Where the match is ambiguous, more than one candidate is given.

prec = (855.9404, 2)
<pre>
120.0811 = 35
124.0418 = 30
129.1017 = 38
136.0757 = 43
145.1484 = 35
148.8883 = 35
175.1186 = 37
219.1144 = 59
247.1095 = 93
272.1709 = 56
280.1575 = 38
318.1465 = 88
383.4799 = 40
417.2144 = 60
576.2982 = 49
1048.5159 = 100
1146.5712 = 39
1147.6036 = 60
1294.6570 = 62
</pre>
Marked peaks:
  576.2982 y6
  1048.5159 y12
  1294.6570 y14 +FV
  247.1095 b2 +M[Oxidation]V
  318.1465 b3 +A
  417.2144 b4 +V
  129.1017 y1-H2O
  219.1144 a2
  120.0811 immonium F
Top hit: M[Oxidation]VAVFVGGTSGIGEATAK [0.90]
PTMs: oxidation on M1
Precursor mass error: +0.2 ppm
Share of listed intensity explained: 59%
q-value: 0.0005
Protein: Short-chain dehydrogenases/reductase (ASPBRDRAFT_197581, A0A1L9UDW8)
Position in protein: 21-38
Organism: Aspergillus brasiliensis
Precursor neutral mass: 1709.866 Da

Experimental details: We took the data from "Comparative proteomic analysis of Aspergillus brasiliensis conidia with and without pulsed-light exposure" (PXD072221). The sample was prepared from Aspergillus brasiliensis CBS 101740. Sample conditions: strain: CBS 101740; material: conidia; treatment: pulsed light; dose: 1.24 J/cm2. Proteolysis was carried out with trypsin. MS/MS acquired on Q Exactive HF.